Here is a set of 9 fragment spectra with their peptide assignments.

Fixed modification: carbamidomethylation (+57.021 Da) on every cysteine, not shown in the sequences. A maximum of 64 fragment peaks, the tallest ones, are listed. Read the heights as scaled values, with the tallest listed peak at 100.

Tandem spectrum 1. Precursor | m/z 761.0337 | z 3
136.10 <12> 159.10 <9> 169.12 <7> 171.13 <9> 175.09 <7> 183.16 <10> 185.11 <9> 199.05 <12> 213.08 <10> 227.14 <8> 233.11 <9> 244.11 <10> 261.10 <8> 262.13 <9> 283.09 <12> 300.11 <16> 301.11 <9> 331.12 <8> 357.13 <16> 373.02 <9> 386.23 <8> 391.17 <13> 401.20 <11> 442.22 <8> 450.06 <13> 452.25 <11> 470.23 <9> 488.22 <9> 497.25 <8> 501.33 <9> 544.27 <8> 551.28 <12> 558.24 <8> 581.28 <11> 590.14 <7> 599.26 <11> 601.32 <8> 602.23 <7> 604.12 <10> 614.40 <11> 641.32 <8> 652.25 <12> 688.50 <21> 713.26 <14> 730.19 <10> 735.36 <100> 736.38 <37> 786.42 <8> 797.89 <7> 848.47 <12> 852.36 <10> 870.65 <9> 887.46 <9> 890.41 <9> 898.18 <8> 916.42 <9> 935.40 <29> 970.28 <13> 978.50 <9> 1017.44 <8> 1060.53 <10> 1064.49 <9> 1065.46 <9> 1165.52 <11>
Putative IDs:
  QDLIEMEGTVTESLPNAMFR, probability 0.99
Formula: C97H157N25O34S2; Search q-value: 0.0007; Taxon: Trichodesmium erythraeum; Precursor neutral mass: 2280.079 Da
Ions assigned: 175.09 y1 | 735.36 y6 | 848.47 y7 | 935.40 y8 | 1064.49 y9 | 1165.52 y10 | 244.11 b2 | 357.13 b3 | 470.23 b4 | 599.26 b5 | 730.19 b6 | 916.42 b8 | 1017.44 b9 | 452.25 b4-H2O | 581.28 b5-H2O | 713.26 b6-NH3 | 442.22 a4 | 736.38 y6 M+1

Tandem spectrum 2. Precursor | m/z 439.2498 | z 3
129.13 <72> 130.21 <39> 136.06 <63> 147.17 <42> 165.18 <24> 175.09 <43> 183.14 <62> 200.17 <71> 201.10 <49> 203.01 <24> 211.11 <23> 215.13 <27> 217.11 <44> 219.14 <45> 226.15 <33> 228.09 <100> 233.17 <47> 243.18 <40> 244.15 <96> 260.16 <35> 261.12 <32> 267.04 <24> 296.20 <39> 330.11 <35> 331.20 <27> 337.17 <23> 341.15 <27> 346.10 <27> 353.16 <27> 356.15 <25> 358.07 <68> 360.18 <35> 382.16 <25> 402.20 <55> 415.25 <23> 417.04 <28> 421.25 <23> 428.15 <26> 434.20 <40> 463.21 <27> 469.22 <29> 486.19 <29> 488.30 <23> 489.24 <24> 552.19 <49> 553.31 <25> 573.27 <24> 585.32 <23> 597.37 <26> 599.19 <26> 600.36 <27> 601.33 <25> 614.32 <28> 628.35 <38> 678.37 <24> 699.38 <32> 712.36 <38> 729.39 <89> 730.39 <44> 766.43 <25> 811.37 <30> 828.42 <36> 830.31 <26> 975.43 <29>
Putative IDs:
  LNIFVDQNKPK, probability 0.99
Formula: C60H98N16O17; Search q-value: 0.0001; Taxon: Trichodesmium erythraeum; Precursor neutral mass: 1314.728 Da
Ions assigned: 147.17 y1 | 244.15 y2 | 486.19 y4 | 614.32 y5 | 729.39 y6 | 828.42 y7 | 975.43 y8 | 228.09 b2 | 341.15 b3 | 830.31 b7 | 585.32 b10++ | 129.13 y1-H2O | 226.15 y2-H2O | 469.22 y4-NH3 | 597.37 y5-NH3 | 356.15 y6-H2O++ | 811.37 y7-NH3 | 211.11 b2-NH3 | 200.17 a2 | 488.30 b4 or y8++ | 730.39 y6 M+1

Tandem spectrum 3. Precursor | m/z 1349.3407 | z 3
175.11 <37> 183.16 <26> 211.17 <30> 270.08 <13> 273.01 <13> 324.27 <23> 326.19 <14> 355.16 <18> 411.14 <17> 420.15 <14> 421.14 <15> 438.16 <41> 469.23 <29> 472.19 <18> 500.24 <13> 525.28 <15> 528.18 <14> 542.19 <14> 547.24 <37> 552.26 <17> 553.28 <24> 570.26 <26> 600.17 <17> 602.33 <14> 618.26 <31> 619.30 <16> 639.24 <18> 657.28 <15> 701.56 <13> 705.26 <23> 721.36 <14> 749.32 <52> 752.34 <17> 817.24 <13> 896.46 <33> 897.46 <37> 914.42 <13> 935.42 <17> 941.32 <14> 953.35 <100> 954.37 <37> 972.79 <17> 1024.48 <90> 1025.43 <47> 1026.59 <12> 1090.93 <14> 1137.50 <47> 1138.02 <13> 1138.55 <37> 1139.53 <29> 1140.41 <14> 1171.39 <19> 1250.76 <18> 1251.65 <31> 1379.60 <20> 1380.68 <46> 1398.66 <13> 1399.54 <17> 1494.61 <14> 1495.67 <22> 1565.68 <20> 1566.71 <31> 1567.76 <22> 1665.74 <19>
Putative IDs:
  EVPILNTYDNPEKIPTADNASVVADEILAGFMAGSIDR, probability 0.90
Formula: C177H281N45O61S; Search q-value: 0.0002; Taxon: Trichodesmium erythraeum; Precursor neutral mass: 4045.000 Da
Ions assigned: 175.11 y1 | 547.24 y5 | 618.26 y6 | 749.32 y7 | 896.46 y8 | 953.35 y9 | 1024.48 y10 | 1137.50 y11 | 1250.76 y12 | 1379.60 y13 | 1494.61 y14 | 1565.68 y15 | 326.19 b3 | 552.26 b5 | 1398.66 b26++ | 273.01 y2-NH3 | 472.19 y4-H2O | 600.17 y6-H2O | 935.42 y9-H2O | 421.14 b4-H2O | 1495.67 b13-H2O | 1566.71 b30-H2O++ | 619.30 y6 M+1 | 954.37 y9 M+1 | 1025.43 y10 M+1

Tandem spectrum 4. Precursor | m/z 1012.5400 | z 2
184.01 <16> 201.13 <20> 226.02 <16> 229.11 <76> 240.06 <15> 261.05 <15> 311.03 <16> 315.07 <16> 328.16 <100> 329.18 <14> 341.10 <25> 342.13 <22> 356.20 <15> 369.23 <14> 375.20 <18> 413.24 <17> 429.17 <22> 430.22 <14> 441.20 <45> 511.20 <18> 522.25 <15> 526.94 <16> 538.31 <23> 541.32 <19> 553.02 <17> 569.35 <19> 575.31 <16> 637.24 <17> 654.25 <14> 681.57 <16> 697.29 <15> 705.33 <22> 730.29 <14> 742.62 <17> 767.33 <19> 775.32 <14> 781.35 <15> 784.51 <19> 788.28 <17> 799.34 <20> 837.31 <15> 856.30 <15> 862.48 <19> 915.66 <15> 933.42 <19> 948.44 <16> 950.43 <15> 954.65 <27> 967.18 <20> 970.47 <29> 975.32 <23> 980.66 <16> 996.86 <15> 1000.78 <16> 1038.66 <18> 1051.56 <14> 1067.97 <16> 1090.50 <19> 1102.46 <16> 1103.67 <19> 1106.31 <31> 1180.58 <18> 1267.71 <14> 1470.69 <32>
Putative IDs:
  NNVIIYQQTLAEVYEVK, probability 0.99
Formula: C92H146N22O29; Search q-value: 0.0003; Taxon: Trichodesmium erythraeum; Precursor neutral mass: 2023.065 Da
Ions assigned: 375.20 y3 | 538.31 y4 | 637.24 y5 | 837.31 y7 | 950.43 y8 | 1051.56 y9 | 1470.69 y12 | 229.11 b2 | 328.16 b3 | 441.20 b4 | 311.03 b3-NH3 | 201.13 a2 | 413.24 a4

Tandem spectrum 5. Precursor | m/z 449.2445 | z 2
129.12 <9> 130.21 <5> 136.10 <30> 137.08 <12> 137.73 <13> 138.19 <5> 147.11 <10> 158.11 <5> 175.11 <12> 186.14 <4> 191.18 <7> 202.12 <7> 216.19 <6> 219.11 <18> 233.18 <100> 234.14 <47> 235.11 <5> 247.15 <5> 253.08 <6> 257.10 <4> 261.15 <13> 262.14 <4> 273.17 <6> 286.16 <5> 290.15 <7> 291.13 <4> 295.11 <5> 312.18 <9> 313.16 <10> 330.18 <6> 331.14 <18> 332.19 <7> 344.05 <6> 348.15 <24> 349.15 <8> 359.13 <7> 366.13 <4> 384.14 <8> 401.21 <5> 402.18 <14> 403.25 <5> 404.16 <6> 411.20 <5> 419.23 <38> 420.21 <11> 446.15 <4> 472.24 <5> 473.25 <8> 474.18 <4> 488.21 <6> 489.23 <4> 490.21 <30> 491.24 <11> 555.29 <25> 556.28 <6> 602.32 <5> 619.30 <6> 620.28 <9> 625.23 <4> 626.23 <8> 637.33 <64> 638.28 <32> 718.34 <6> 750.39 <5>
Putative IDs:
  FIFAANSK, probability 0.99
Formula: C43H64N10O11; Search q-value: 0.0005; Taxon: Trichodesmium erythraeum; Precursor neutral mass: 896.474 Da
Ions assigned: 147.11 y1 | 348.15 y3 | 419.23 y4 | 490.21 y5 | 637.33 y6 | 750.39 y7 | 261.15 b2 | 129.12 y1-H2O | 216.19 y2-H2O | 330.18 y3-H2O | 331.14 y3-NH3 | 401.21 y4-H2O | 402.18 y4-NH3 | 472.24 y5-H2O | 473.25 y5-NH3 | 619.30 y6-H2O | 620.28 y6-NH3 | 233.18 a2 | 403.25 y4-NH3 M+1 | 420.21 y4 M+1 | 491.24 y5 M+1 | 638.28 y6 M+1

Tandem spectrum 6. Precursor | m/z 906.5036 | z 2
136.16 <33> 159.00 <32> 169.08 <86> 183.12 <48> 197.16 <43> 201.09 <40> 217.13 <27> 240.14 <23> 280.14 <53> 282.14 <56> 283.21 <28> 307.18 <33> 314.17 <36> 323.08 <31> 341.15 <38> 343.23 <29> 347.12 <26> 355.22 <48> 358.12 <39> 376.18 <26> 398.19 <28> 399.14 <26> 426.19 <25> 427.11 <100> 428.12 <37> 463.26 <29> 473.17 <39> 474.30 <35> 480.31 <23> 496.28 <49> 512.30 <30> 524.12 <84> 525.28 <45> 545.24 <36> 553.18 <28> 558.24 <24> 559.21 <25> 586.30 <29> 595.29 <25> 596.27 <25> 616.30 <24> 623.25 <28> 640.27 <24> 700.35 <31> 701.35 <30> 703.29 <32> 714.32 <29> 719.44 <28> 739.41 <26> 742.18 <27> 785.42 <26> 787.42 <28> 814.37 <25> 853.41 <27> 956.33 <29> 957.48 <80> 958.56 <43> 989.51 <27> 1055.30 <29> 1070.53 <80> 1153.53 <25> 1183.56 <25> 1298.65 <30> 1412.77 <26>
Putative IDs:
  GVPFLDLIQEGALGLNR, probability 0.90
Formula: C82H134N22O24; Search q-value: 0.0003; Taxon: Trichodesmium erythraeum; Precursor neutral mass: 1810.993 Da
Ions assigned: 700.35 y7 | 957.48 y9 | 1070.53 y10 | 1183.56 y11 | 1298.65 y12 | 742.18 b7 | 496.28 b5-H2O | 714.32 a7 | 958.56 y9 M+1

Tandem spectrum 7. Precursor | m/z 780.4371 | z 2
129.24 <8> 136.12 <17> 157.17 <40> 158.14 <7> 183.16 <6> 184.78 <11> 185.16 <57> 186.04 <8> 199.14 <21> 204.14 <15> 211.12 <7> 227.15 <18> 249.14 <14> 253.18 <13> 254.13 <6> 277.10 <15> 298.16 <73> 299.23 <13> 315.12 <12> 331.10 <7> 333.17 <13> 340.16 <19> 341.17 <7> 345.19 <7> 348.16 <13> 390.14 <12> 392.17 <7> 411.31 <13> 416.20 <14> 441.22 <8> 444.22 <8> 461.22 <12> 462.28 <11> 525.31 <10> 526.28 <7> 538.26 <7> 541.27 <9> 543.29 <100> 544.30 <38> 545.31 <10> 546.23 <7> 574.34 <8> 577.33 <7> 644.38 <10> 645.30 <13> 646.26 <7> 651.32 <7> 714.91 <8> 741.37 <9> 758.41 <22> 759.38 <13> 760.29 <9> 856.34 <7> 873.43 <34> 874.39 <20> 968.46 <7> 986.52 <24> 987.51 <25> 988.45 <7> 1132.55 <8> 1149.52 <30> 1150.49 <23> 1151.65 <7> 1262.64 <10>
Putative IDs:
  AILLYLDNTPLEGK, probability 0.99
Formula: C72H118N16O22; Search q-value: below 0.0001; Taxon: Trichodesmium erythraeum; Precursor neutral mass: 1558.860 Da
Ions assigned: 204.14 y2 | 333.17 y3 | 543.29 y5 | 644.38 y6 | 758.41 y7 | 873.43 y8 | 986.52 y9 | 1149.52 y10 | 1262.64 y11 | 185.16 b2 | 298.16 b3 | 411.31 b4 | 574.34 b5 | 315.12 y3-H2O | 525.31 y5-H2O | 741.37 y7-NH3 | 856.34 y8-NH3 | 968.46 y9-H2O | 1132.55 y10-NH3 | 157.17 a2 | 136.12 immonium Y | 544.30 y5 M+1 | 759.38 y7 M+1 | 874.39 y8 M+1 | 1150.49 y10 M+1

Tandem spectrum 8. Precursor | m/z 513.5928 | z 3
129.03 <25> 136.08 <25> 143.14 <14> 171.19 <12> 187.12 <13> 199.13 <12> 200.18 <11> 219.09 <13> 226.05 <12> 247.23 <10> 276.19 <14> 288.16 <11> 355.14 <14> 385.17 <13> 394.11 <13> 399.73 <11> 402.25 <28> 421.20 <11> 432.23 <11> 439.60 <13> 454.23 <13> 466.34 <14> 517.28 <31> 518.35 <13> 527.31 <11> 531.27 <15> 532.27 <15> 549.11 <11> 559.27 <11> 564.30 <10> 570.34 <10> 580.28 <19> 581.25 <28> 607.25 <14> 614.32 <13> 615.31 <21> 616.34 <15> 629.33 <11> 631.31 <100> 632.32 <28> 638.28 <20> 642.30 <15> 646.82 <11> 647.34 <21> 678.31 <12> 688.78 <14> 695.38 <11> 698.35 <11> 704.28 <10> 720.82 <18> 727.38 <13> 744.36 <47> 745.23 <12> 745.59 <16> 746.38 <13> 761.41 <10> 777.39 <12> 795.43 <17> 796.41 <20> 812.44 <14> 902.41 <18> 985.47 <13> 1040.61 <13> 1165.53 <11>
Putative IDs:
  VFKDM(+15.99)GTLNDNIR, probability 0.99
Formula: C65H107N19O22S; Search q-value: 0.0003; Taxon: Trichodesmium erythraeum; Precursor neutral mass: 1537.757 Da
Ions assigned: 288.16 y2 | 402.25 y3 | 517.28 y4 | 631.31 y5 | 744.36 y6 | 902.41 y8 | 646.82 y11++ | 720.82 y12++ | 247.23 b2 | 795.43 b7 | 385.17 y3-NH3 | 614.32 y5-NH3 | 727.38 y6-NH3 | 777.39 b7-H2O | 219.09 a2 | 518.35 y4 M+1 | 632.32 y5 M+1 | 745.23 y6 M+1

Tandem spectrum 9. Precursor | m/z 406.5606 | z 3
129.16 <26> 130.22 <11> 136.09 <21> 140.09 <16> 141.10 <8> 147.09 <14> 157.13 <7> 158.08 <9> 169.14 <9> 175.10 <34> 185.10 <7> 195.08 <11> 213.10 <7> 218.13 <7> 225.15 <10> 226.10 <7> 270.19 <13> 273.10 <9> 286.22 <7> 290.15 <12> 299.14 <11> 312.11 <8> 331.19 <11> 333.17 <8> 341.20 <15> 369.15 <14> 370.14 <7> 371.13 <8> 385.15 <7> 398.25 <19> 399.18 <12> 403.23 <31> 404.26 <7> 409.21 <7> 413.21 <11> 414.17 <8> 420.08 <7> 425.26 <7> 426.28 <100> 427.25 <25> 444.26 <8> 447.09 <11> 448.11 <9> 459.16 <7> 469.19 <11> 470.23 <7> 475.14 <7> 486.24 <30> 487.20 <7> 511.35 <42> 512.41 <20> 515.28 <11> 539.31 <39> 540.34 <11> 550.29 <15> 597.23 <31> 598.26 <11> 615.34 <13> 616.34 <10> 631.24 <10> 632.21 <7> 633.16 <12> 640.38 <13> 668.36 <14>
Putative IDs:
  RLVGLEM(+15.99)LDR, probability 0.99
Formula: C51H92N16O16S; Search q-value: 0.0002; Taxon: Trichodesmium erythraeum; Precursor neutral mass: 1216.660 Da
Ions assigned: 175.10 y1 | 290.15 y2 | 403.23 y3 | 550.29 y4 | 425.26 y7++ | 185.10 b3++ | 426.28 b4 | 539.31 b5 | 668.36 b6 | 157.13 y1-H2O | 158.08 y1-NH3 | 273.10 y2-NH3 | 385.15 y3-H2O | 409.21 b4-NH3 | 398.25 a4 | 270.19 b2 or b5++ | 404.26 y3 M+1 | 427.25 b4 M+1 | 540.34 b5 M+1

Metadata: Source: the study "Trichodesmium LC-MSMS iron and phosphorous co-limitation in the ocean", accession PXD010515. Taxon: Trichodesmium erythraeum IMS101. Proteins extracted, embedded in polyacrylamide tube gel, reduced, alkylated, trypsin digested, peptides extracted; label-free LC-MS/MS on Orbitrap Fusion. Sample conditions: strain: IMS101. The protease here was trypsin. Instrument of acquisition: Orbitrap Fusion. MS2 resolution: low (0.5 m/z tolerance).